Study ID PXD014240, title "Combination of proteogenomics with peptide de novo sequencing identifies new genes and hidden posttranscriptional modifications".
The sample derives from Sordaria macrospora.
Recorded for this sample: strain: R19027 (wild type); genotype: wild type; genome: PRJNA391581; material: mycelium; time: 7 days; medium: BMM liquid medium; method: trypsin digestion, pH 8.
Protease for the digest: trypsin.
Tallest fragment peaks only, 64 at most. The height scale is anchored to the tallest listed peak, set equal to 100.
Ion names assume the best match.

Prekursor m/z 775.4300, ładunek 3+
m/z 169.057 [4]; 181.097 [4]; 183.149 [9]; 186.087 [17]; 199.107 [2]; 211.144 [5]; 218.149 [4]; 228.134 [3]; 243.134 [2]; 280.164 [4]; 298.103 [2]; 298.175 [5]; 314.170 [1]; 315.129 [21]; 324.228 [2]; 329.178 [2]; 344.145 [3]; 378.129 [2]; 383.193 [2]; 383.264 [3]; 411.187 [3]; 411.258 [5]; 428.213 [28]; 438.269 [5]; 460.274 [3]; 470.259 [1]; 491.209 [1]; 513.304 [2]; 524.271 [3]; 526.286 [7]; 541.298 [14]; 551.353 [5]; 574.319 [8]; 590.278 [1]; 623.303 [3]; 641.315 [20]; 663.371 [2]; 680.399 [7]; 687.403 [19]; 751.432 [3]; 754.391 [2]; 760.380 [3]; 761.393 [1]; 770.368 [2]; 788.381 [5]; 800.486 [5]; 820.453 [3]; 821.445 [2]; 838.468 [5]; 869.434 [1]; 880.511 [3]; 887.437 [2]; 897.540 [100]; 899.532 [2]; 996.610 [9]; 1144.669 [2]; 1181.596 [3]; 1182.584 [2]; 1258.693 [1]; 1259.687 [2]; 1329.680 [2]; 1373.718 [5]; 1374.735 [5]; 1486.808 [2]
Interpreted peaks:
y2 +AK 218.15
y4 +LE 460.27
y5 +N 574.32
y6 +L 687.40
y7 +I 800.49
y8 +P 897.54
y9 +V 996.61
y11 +DF 1258.69
y12 +D 1373.72
y13 +I 1486.81
b2 +NA 186.09
b3 +E 315.13
b4 +I 428.21
b5 +I 541.30
b8 +PTV 838.47
b11 +IDD 1181.60
y3-H2O 329.18
y8-NH3 880.51
b3-NH3 298.10
b4-NH3 411.19
b5-NH3 524.27
b8-H2O 820.45
b8-NH3 821.45
a5 513.30
int. PT-H2O 181.10
int. IP-CO 183.15
int. PT 199.11
int. IP 211.14
int. LN 228.13
int. EI 243.13
int. PTV-H2O 280.16
int. PTV 298.18
int. AEI 314.17
int. IIP 324.23
int. IDD 344.15
int. DDF 378.13
int. IPTV 411.26
int. PILN 438.27
int. LNLE 470.26
int. IDDF 491.21
int. PTVID 526.29
int. PILNL 551.35
int. PTVIDD 641.32
int. PILNLE 680.40
Proposed peptide: NAEIIPTVIDDFVPILNLEAK [secure, 99%]
Chemical formula: C107H174N24O33
Calculated monoisotopic mass: 2323.2675 Da
Mass error: +0.3 ppm
Intensity explained: 88%
Bond coverage: 15 of 20
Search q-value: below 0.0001
From protein: Uncharacterized protein (SMACR_03187, A0A8S9A2G1)
Protein positions: 56-76
Species: Sordaria macrospora
Order not fixed by the main ion series: N1-A2, P6-V8, L18-E19, A20-K21